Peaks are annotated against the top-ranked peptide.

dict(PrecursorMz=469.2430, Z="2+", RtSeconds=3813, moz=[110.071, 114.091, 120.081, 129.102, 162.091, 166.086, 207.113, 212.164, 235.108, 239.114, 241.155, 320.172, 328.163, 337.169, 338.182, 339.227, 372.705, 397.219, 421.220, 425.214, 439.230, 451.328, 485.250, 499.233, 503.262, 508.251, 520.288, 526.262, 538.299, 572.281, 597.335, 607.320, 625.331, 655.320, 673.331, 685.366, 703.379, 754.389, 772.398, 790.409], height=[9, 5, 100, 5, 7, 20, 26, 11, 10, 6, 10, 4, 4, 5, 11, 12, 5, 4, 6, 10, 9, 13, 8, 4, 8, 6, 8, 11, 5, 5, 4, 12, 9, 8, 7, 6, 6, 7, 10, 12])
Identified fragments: immonium F at 120.08, a2 at 207.11, y1 at 166.09, y7 at 790.41, int(SLH) at 338.18, b7 at 772.40, int(SSLH) at 425.21, b2 at 235.11, int(SLHT) at 439.23, immonium H at 110.07, b6-H2O at 655.32, y4 at 503.26, y4-H2O at 485.25, b6 at 673.33, b7-H2O at 754.39, int(HT) at 239.11, y6-H2O at 685.37, y6 at 703.38, b5 at 572.28, b6(2+) at 337.17, int(SLH-H2O) at 320.17, b6-H2O(2+) at 328.16
Interpretation: FSSLHTVF (prob. 0.99)
Formula: C45H64N10O12
Precursor error: +1.0 ppm
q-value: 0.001
Source protein: Pantothenate kinase 2, mitochondrial (PANK2, Q9BZ23)
Residues: 304-311
Taxon: Homo sapiens
Neutral mass: 936.471 Da
Order not shown by the fragments: S3-L4

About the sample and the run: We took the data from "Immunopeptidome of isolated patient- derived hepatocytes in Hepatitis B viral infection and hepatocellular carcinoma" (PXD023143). The sample material stems from Homo sapiens. Experimental condition: extract: HLA-I bound peptides (immunoprecipitation). Data were acquired on peptides that had not been treated with a protease. Recorded with HCD fragmentation (instrument: Orbitrap Fusion Lumos).